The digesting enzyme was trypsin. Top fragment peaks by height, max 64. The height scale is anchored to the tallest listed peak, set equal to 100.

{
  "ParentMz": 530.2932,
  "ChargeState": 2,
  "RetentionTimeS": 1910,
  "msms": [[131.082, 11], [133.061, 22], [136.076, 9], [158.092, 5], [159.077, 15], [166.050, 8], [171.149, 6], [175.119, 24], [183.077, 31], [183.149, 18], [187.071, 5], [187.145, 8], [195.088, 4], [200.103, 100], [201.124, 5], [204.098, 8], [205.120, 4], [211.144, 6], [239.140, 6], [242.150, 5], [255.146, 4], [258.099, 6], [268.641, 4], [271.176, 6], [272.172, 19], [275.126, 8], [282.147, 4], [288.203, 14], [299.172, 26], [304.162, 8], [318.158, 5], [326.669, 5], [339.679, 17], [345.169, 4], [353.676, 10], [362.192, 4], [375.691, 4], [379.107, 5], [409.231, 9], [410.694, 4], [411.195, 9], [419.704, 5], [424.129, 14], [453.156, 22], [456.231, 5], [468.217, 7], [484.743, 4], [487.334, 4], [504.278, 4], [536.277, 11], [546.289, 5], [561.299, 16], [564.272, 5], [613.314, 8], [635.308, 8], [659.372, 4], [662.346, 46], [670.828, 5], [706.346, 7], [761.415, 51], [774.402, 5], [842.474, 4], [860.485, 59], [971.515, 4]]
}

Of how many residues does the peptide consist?
The peptide is 10 residues long.

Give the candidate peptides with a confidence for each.
AQVVTGSELR
Estimated confidence: almost certain

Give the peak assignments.
internal TG-CO = 131.08, y1-NH3 = 158.09, internal TG = 159.08, y1 = 175.12, b2-NH3 = 183.08, b2 = 200.10, internal VT = 201.12, a3 = 271.18, b3-NH3 = 282.15, y2 = 288.20, b3 = 299.17, y4 = 504.28, y5 = 561.30, y6 = 662.35, y7 = 761.42, y8-H2O = 842.47, y8 = 860.49, y9-NH3 = 971.52

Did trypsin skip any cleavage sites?
The peptide contains none.

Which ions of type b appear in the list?
b2 and b3.

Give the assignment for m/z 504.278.
What appears at m/z 504.278 is y4, namely the last 4 residues (SELR), charge 1+.

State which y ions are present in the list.
y1, y2, y4, y5, y6, y7 and y8.